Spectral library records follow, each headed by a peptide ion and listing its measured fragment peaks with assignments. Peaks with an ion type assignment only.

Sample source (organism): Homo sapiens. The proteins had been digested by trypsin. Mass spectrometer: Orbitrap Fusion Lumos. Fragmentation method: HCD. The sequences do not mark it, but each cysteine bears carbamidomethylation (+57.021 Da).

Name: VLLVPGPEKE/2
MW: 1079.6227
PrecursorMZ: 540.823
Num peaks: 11
185.166 24 a2
213.162 46 b2
326.247 32 b3
328.667 6 y6²⁺
381.178 13 int. PGPE
502.254 9 y4
509.276 15 int. PGPEK
559.276 7 y5
656.331 100 y6
755.400 11 y7
868.489 12 y8
Assignment confidence: 99%